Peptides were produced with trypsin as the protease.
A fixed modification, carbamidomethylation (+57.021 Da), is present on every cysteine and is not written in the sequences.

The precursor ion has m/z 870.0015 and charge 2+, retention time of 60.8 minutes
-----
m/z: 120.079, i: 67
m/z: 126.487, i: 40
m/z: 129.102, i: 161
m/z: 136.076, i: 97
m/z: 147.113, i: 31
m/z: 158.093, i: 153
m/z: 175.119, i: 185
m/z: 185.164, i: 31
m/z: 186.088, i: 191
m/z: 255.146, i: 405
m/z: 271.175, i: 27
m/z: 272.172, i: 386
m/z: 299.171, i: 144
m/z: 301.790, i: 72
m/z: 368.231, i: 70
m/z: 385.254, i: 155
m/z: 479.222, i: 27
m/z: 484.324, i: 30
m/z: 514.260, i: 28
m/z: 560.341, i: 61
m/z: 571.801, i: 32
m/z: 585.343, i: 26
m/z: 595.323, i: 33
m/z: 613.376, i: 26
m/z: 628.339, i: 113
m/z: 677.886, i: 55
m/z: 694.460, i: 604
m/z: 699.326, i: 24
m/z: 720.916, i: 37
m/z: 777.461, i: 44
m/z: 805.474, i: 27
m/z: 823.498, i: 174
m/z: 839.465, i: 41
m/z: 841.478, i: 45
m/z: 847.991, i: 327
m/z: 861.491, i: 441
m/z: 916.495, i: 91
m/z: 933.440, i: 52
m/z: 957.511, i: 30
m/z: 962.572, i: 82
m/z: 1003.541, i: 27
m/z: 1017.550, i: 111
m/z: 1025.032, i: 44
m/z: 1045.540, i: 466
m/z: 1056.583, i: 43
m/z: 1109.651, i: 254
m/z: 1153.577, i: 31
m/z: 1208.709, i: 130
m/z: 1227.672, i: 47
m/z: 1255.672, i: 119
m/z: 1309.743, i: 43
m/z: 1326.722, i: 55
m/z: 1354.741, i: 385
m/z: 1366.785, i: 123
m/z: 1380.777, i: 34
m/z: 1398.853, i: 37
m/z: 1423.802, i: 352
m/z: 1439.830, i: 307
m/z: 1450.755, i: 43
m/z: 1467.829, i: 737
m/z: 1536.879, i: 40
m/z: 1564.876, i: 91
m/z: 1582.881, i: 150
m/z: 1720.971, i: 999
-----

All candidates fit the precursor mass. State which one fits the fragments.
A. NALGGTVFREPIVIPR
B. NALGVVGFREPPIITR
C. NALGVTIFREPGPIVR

Best fit: A
Matches among the b and y ions: 21 for A, 6 for B and 9 for C.

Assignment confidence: confident, 99%
Explained peaks: y1 = 175.119; y2 = 272.172; y3 = 385.254; y4 = 484.324; y6 = 694.460; y7 = 823.498; y10++ = 613.376; y13++ = 720.916; y14++ = 777.461; b2 = 186.088; b3 = 299.171; b6 = 514.260; b9 = 916.495; b10 = 1045.540; b11++ = 571.801; b12 = 1255.672; b12++ = 628.339; b13 = 1354.741; b13++ = 677.886; b14 = 1467.829; b15 = 1564.876; y2-NH3 = 255.146; y3-NH3 = 368.231; y8-NH3 = 962.572; y9-NH3 = 1109.651; y10-NH3 = 1208.709; y11-NH3 = 1309.743; y12-NH3 = 1366.785; y13-NH3 = 1423.802; y14-NH3 = 1536.879; b7-H2O = 595.323; a2 = 158.093; a3 = 271.175; a10 = 1017.550; a14 = 1439.830; precursor-NH3++ = 861.491; immonium F = 120.079